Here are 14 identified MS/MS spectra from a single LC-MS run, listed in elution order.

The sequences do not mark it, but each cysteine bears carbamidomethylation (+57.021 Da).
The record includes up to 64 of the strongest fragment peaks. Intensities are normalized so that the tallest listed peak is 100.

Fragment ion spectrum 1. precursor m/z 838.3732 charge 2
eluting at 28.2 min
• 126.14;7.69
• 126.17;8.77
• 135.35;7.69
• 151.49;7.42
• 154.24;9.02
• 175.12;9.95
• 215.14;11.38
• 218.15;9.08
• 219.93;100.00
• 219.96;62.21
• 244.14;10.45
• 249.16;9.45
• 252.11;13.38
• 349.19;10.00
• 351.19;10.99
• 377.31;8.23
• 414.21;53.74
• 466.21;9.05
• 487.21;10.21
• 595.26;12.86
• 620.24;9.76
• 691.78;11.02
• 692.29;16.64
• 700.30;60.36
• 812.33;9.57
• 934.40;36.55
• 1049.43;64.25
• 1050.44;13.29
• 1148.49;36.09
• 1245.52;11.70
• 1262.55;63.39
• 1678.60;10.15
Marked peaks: y1 (175.12); y8 (934.40); y9 (1049.43); y10 (1148.49); y11 (1262.55); y12++ (700.30); b3 (414.21); y11-NH3 (1245.52); y12-NH3++ (691.78); a2 (249.16); int(HN) (252.11)
Shortlist:
* YLHNVDSNSNNNER - strong, 90%
Precursor error: -1.7 ppm
Intensity explained: 51%
Precursor neutral mass: 1674.732 Da
Order not shown by the fragments: Y1-L2, S7-E13

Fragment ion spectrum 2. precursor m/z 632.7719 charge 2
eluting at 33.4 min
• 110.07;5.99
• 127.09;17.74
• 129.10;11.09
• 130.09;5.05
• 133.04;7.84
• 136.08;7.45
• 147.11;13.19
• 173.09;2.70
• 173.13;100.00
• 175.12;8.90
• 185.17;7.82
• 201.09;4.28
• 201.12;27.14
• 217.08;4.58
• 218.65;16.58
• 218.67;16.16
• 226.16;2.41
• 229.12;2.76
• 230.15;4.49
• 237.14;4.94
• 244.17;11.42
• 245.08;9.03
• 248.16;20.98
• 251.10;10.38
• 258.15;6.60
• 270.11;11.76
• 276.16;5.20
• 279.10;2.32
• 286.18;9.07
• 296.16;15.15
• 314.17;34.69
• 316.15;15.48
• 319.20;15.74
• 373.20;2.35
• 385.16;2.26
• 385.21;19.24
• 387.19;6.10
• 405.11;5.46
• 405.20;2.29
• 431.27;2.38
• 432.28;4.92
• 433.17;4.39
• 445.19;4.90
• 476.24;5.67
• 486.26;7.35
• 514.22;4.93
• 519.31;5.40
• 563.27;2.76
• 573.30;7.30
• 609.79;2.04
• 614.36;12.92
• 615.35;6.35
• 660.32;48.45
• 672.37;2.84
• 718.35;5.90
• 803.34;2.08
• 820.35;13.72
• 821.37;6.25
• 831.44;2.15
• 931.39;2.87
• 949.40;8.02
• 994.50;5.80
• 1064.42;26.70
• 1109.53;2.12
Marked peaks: y1 (147.11); y2 (276.16); y3 (405.20); y4 (476.24); y5 (563.27); y6 (660.32); y7 (820.35); y8 (949.40); y9 (1064.42); b2 (201.12); b3 (316.15); b4 (445.19); y1-H2O (129.10); y1-NH3 (130.09); y2-H2O (258.15); y3-H2O (387.19); y8-H2O (931.39); a2 (173.13); int(AE-CO) (173.09); int(AE) (201.09); int(DE-CO) (217.08); int(LD) (229.12); int(DE) (245.08); int(DEC) (405.11); int(PSAEE) (514.22); immonium C(cam) (133.04)
Shortlist:
* SLDECPSAEEK - very strong, 99%
Precursor error: +0.3 ppm
Intensity explained: 51%
Precursor neutral mass: 1263.529 Da
Order not shown by the fragments: S1-L2

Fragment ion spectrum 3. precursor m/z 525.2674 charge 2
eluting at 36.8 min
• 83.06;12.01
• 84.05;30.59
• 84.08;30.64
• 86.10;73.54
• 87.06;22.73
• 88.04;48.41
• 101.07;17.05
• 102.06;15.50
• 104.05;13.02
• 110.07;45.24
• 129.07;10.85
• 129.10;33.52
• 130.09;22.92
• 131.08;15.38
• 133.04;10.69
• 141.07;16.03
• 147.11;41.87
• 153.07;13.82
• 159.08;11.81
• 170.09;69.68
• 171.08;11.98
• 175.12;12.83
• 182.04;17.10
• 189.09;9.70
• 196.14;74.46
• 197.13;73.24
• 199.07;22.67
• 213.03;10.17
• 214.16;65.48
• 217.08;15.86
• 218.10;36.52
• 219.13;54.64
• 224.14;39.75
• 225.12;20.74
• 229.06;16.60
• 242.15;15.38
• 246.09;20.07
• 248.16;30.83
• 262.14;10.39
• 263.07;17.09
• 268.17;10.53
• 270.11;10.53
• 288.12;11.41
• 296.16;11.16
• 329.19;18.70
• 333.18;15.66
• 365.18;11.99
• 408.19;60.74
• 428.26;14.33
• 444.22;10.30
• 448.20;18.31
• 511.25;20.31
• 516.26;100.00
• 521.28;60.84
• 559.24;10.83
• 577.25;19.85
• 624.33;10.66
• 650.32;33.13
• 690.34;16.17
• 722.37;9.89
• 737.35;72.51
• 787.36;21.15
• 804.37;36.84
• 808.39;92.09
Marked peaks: y1 (147.11); y2 (248.16); y3 (408.19); y4 (521.28); y5 (650.32); y6 (737.35); y7 (808.39); b2 (242.15); y1-H2O (129.10); y1-NH3 (130.09); b2-H2O (224.14); b2-NH3 (225.12); b3-NH3 (296.16); b5-H2O (511.25); b6-H2O (624.33); a1 (101.07); a2 (214.16); parent-H2O++ (516.26); int(AS-CO) (131.08); int(AS-H2O) (141.07); int(AS) (159.08); int(SE-CO) (189.09); int(SE-H2O) (199.07); int(SE) (217.08); int(ASE-H2O) (270.11); int(ASE) (288.12); immonium E-H2O (84.05); immonium K-NH3 (84.08); immonium L/I (86.10); immonium E (102.06); immonium C(cam) (133.04)
Shortlist:
* QLASEICTK - very strong, 99%
Precursor error: -2.0 ppm
Intensity explained: 56%
Precursor neutral mass: 1048.520 Da
Order not shown by the fragments: Q1-L2
Probably co-isolated: NMNLEDADK, charge 2, m/z 525.23; its peaks: b2 (246.09); y2 (262.14); y3 (333.18); y4 (448.20); y5 (577.25); y6 (690.34); y7 (804.37)

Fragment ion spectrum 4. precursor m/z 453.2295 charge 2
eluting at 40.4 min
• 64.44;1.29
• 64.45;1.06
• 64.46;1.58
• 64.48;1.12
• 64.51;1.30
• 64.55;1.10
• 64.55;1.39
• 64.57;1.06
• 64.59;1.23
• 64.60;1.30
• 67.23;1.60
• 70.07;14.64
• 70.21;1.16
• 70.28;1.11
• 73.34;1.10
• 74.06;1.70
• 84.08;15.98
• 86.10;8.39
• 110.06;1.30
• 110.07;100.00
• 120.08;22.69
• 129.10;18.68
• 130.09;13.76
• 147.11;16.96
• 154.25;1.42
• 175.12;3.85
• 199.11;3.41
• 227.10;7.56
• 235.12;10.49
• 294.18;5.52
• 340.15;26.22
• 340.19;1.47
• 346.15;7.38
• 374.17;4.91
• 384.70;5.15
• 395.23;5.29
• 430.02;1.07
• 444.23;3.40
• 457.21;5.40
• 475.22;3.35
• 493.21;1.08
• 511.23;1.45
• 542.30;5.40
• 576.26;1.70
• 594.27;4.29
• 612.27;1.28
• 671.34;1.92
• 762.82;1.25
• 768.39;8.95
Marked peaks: y1 (147.11); y2 (294.18); y3 (395.23); y4 (542.30); y5 (671.34); y6 (768.39); y6++ (384.70); b2 (235.12); b4 (511.23); b5 (612.27); y1-H2O (129.10); y1-NH3 (130.09); b3-H2O (346.15); parent-H2O++ (444.23); int(PE-CO) (199.11); int(PE) (227.10); int(PEF) (374.17); int(PEFT) (475.22); immonium P (70.07); immonium T (74.06); immonium K-NH3 (84.08); immonium H (110.07); immonium F (120.08)
Shortlist:
* HPEFTFK - very strong, 99%
Precursor error: +0.2 ppm
Intensity explained: 79%
Precursor neutral mass: 904.444 Da
Order not shown by the fragments: none

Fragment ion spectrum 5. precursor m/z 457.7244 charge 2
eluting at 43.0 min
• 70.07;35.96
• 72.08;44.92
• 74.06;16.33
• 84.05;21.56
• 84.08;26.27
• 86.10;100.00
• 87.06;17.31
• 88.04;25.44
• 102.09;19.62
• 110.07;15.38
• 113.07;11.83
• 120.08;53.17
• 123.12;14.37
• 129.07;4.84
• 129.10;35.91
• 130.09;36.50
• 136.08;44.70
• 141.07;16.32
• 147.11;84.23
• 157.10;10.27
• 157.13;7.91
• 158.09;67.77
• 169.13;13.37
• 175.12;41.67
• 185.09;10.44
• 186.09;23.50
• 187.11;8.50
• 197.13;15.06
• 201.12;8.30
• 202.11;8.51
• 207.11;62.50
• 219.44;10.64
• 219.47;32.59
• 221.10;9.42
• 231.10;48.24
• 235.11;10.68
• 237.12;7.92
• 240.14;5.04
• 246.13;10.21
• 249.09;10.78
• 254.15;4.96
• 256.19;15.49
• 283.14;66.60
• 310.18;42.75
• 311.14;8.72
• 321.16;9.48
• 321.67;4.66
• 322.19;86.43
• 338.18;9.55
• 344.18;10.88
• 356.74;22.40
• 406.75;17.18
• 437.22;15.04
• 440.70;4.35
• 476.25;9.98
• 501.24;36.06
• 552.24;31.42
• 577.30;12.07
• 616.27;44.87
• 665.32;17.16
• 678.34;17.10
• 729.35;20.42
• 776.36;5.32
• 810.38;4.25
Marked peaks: y1 (175.12); y2 (338.18); y3 (501.24); y4 (616.27); y5 (729.35); b2 (186.09); y2-NH3 (321.16); a1 (87.06); a2 (158.09); immonium L/I (86.10); immonium D (88.04); immonium Y (136.08)
Shortlist:
* NALDYYR - very strong, 99%
Precursor error: +5.3 ppm
Intensity explained: 28%
Precursor neutral mass: 913.434 Da
Order not shown by the fragments: N1-A2

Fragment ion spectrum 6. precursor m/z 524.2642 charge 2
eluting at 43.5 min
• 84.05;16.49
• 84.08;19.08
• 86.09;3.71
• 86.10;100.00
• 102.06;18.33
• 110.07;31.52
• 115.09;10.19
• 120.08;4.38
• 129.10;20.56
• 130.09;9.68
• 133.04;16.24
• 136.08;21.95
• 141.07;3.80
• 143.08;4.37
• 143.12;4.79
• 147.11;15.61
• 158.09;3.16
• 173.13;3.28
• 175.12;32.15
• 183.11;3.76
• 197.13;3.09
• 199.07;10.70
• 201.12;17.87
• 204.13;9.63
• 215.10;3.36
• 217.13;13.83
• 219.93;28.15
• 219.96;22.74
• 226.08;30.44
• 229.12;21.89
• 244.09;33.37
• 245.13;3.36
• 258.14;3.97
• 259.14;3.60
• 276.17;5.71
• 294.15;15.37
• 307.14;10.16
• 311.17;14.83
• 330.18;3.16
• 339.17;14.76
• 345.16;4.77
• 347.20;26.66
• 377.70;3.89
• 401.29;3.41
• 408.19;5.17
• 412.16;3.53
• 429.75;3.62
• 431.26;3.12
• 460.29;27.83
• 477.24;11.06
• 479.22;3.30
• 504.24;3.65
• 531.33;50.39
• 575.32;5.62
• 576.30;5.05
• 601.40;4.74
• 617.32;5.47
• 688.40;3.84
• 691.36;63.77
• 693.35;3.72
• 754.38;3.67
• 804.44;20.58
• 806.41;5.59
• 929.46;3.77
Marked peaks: y1 (175.12); y2 (276.17); y3 (347.20); y4 (460.29); y5 (531.33); y6 (691.36); y7 (804.44); b2 (244.09); y1-NH3 (158.09); y2-NH3 (259.14); y3-NH3 (330.18); b2-H2O (226.08); b3-H2O (339.17); a1 (102.06); int(ICA) (345.16); immonium E-H2O (84.05); immonium L/I (86.10); immonium C(cam) (133.04)
Shortlist:
* ENICALATR - very strong, 99%
Precursor error: -3.8 ppm
Intensity explained: 53%
Precursor neutral mass: 1046.514 Da
Order not shown by the fragments: E1-N2

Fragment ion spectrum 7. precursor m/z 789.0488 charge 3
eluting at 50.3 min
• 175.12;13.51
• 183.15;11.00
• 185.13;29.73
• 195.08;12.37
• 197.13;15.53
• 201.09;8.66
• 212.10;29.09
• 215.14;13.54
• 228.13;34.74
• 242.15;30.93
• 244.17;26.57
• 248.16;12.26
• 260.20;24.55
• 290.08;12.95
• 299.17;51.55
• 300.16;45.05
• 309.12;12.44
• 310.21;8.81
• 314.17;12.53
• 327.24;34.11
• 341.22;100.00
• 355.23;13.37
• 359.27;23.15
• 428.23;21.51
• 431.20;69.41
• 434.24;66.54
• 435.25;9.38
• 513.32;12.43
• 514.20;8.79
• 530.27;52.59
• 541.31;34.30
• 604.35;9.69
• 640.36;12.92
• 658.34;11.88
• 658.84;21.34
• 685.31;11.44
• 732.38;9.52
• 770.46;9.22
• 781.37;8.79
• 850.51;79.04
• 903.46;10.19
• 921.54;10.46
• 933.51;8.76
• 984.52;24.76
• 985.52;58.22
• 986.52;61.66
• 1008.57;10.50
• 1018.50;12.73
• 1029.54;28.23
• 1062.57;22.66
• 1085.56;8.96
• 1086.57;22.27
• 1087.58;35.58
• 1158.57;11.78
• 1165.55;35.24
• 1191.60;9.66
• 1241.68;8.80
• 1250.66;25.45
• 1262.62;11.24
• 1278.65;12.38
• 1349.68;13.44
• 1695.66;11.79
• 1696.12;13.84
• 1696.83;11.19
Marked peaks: y2 (244.17); y3 (341.22); y6 (640.36); y8 (850.51); y9 (921.54); y10 (1008.57); b4-H2O (514.20); a2 (215.14)
Shortlist:
* ELECPQGQQADTSAPLVAEPPK - strong, 90%
Precursor error: -0.9 ppm
Intensity explained: 17%
Precursor neutral mass: 2364.125 Da
Order not shown by the fragments: E1-T12, P15-L16, V17-E19, P21-K22

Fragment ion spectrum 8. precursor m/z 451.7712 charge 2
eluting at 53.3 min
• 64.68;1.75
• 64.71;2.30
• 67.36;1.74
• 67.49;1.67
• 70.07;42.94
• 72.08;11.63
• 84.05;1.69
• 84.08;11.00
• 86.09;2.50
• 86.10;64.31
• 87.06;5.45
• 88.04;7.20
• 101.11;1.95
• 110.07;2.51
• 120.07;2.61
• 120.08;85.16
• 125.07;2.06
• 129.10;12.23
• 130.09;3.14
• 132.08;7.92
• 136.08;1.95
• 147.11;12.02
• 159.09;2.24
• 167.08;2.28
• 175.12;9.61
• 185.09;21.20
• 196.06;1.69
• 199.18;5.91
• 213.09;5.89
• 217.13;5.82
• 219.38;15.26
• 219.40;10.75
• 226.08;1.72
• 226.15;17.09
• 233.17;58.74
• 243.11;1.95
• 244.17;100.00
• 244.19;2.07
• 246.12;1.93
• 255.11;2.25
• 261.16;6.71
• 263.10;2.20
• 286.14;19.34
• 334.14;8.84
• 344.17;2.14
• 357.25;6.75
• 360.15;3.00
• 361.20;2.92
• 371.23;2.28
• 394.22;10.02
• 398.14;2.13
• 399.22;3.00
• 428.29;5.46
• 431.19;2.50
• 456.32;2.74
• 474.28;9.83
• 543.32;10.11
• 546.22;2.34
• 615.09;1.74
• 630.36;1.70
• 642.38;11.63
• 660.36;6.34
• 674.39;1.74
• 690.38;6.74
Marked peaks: y1 (147.11); y2 (244.17); y3 (357.25); y4 (456.32); y6 (642.38); b2 (261.16); y1-H2O (129.10); y1-NH3 (130.09); y2-H2O (226.15); a2 (233.17); int(ADV) (286.14); int(IADV) (399.22); immonium P (70.07); immonium V (72.08); immonium K-NH3 (84.08); immonium L/I (86.10); immonium D (88.04); immonium K (101.11); immonium F (120.08)
Shortlist:
* FIADVIPK - very strong, 98%
Precursor error: +0.6 ppm
Intensity explained: 70%
Precursor neutral mass: 901.528 Da
Order not shown by the fragments: F1-I2, A3-D4
Probably co-isolated: DPFDALPK, charge 2, m/z 451.73; its peaks: b2 (213.09); b3 (360.15); y4 (428.29); y5 (543.32); b5 (546.22); y6 (690.38)

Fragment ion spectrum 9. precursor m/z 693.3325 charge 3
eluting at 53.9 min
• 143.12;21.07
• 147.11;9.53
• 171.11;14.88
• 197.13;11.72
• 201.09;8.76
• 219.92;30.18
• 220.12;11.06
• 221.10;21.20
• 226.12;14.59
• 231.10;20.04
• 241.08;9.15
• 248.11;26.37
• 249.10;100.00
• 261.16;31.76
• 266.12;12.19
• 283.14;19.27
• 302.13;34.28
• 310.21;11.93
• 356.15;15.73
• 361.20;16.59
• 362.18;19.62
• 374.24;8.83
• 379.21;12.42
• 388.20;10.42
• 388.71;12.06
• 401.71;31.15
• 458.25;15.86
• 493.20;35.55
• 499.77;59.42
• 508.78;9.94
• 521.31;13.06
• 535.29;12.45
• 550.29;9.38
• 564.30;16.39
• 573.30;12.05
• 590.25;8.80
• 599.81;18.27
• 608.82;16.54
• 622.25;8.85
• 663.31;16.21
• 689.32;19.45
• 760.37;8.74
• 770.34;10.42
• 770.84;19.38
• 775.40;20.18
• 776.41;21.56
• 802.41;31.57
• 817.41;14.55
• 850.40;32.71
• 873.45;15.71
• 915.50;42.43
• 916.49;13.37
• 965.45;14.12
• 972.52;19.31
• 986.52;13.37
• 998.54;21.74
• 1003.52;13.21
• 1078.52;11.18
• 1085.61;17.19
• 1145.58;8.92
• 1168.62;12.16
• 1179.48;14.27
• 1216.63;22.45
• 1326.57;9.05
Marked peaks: y1 (147.11); y2 (261.16); y3 (374.24); y4 (521.31); y8 (965.45); y14++ (850.40); b2 (266.12); b3 (379.21); b2-H2O (248.11); b2-NH3 (249.10); b3-H2O (361.20); b3-NH3 (362.18); b4-H2O (458.25); b11-NH3 (1326.57); b13-H2O++ (770.34); b13-NH3++ (770.84); int(PEE) (356.15); int(PEEH) (493.20)
Shortlist:
* QHIPEEHELDDVDFINK - very strong, 99%
Precursor error: +0.2 ppm
Intensity explained: 33%
Precursor neutral mass: 2076.976 Da
Order not shown by the fragments: Q1-H2, P4-L9, D10-D13

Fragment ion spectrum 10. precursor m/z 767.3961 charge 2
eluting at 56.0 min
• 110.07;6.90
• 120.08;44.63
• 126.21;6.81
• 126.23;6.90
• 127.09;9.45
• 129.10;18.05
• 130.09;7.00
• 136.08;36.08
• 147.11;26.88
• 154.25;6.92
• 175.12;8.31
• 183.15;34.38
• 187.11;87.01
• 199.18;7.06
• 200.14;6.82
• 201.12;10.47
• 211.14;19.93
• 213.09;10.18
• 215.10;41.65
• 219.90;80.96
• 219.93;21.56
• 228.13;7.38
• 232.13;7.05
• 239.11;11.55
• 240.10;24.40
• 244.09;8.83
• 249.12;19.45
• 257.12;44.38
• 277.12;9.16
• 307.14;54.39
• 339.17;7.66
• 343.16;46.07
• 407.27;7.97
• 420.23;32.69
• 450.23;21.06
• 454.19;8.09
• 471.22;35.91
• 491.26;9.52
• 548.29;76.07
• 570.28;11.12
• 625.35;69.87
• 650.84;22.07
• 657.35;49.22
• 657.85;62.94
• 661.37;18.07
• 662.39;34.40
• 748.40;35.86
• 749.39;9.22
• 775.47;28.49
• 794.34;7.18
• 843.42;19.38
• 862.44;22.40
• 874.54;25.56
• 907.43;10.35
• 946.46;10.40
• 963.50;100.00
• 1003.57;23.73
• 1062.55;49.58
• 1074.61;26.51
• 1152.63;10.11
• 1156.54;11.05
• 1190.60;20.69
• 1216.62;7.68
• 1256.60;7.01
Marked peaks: y1 (175.12); y4 (450.23); y6 (662.39); y7 (775.47); y8 (874.54); y9 (1003.57); y10 (1074.61); y12-NH3++ (650.84)
Shortlist:
* SENEAEVLLVTSSR - strong, 90%
Precursor error: +6.1 ppm
Intensity explained: 12%
Precursor neutral mass: 1532.778 Da
Order not shown by the fragments: S1-E4, L9-V10, T11-S13

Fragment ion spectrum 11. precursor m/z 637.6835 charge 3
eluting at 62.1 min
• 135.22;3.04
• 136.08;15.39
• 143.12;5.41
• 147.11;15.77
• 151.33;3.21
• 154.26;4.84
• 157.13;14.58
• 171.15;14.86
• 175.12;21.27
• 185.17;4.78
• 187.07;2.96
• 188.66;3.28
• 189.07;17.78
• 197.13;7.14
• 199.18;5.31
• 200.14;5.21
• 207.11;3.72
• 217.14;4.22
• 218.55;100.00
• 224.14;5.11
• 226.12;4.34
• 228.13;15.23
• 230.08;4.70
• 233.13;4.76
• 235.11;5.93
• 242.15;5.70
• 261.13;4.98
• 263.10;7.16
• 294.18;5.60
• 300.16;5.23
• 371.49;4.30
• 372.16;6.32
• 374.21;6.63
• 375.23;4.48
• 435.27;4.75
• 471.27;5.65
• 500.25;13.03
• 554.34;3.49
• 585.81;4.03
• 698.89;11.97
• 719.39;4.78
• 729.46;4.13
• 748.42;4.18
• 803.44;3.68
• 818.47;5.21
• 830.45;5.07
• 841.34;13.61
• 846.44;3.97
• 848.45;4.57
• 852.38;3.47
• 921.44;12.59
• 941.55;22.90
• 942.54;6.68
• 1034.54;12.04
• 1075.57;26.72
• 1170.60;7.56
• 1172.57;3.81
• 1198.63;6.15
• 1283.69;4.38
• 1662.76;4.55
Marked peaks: y1 (175.12); y6 (729.46); y8 (941.55); y8++ (471.27); y10 (1170.60); y10++ (585.81); y11 (1283.69); y12++ (698.89); y13++ (748.42); b2 (189.07); y14-H2O++ (803.44)
Shortlist:
* MGVQVLINDPDKLEAIR - very strong, 99%
Precursor error: -0.5 ppm
Intensity explained: 20%
Precursor neutral mass: 1910.029 Da
Order not shown by the fragments: M1-G2, V3-Q4, N8-D9, P10-D11, K12-I16

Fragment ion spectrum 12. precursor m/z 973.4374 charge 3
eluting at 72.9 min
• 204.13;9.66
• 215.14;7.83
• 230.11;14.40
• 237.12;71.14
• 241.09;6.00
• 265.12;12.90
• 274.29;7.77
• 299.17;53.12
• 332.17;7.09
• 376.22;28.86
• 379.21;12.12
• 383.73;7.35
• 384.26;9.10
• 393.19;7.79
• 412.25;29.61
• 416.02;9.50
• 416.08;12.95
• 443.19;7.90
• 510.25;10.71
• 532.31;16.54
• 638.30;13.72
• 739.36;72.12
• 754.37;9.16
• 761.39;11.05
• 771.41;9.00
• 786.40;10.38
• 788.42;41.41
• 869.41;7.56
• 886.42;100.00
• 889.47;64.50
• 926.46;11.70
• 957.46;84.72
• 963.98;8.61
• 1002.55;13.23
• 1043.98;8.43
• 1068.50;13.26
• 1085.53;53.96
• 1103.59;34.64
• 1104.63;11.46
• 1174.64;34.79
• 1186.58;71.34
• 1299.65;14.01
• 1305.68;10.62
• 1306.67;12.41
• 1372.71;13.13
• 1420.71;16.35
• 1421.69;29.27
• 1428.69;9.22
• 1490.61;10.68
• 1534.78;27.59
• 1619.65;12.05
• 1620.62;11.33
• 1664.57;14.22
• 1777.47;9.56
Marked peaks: y3 (379.21); y4 (510.25); y5 (638.30); y6 (739.36); y7 (886.42); y8 (957.46); y9 (1085.53); y10 (1186.58); y11 (1299.65); y12 (1428.69); b2 (265.12); b13 (1490.61); b14 (1619.65); y9-NH3 (1068.50); a2 (237.12); int(LT) (215.14); int(TQ) (230.11)
Shortlist:
* TYDQDSSGHIEEQELTQAFTQMGFR - strong, 90%
Precursor error: +2.7 ppm
Intensity explained: 48%
Precursor neutral mass: 2917.290 Da
Order not shown by the fragments: T1-Y2, D3-Q13, G23-R25
Probably co-isolated: ANIILDMATLTGAQGVATGK, charge 2, m/z 973.03; its peaks: y2 (204.13); b3 (299.17); y4 (376.22); b4 (412.25); y6 (532.31); b7 (771.41); y9 (788.42); y10 (889.47); y13 (1174.64); y14 (1305.68); y15 (1420.71)

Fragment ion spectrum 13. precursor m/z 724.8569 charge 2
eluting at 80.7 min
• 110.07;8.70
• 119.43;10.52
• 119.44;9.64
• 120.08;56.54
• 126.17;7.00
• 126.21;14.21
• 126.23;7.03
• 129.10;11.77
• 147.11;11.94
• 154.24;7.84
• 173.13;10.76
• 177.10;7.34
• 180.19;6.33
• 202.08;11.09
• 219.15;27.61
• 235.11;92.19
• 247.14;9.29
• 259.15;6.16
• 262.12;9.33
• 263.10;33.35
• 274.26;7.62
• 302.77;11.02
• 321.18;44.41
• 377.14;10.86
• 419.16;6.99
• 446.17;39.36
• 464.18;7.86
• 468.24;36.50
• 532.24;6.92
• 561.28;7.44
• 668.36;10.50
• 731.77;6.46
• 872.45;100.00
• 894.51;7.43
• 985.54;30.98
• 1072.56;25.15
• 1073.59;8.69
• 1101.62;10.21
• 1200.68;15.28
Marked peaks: y1 (147.11); y3 (321.18); y4 (468.24); y6 (668.36); y8 (872.45); y9 (985.54); y10 (1072.56); b2 (263.10); b3 (377.14); b4 (464.18); y1-H2O (129.10); b4-H2O (446.17); a2 (235.11); int(NS) (202.08); int(FN) (262.12); immonium F (120.08)
Shortlist:
* DFNSLFGSIFSSK - very strong, 99%
Precursor error: +0.6 ppm
Intensity explained: 71%
Precursor neutral mass: 1447.699 Da
Order not shown by the fragments: D1-F2, F6-G7, S8-I9

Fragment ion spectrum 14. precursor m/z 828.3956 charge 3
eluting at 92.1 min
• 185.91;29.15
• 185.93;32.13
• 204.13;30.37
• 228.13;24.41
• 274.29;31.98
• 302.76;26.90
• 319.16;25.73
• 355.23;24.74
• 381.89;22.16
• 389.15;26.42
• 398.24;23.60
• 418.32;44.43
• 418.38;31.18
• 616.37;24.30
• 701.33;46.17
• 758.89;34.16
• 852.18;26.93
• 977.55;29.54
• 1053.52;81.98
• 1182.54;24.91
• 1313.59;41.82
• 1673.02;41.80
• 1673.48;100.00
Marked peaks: y2 (204.13); y3 (319.16); y9 (1053.52); y11 (1313.59); b3 (389.15); b7 (701.33)
Shortlist:
* LCDIGAAIQEVMESYEIELDGK - strong, 90%
Precursor error: +1.7 ppm
Intensity explained: 31%
Precursor neutral mass: 2482.165 Da
Order not shown by the fragments: L1-D3, I4-A7, I8-V11, M12-E13, S14-L19, G21-K22

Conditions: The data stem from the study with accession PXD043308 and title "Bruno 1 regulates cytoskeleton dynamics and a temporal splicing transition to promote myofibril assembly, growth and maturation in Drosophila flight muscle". Material from Drosophila melanogaster was analysed. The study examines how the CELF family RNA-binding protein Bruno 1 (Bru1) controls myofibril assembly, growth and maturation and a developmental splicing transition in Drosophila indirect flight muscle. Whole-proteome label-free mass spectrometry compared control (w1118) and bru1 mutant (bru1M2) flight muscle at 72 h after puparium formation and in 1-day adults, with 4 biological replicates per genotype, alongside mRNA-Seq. Sample details: material: flight muscle. Enzyme used for proteolysis: trypsin. Mass spectrometer: Q Exactive HF. Fragmentation method: HCD.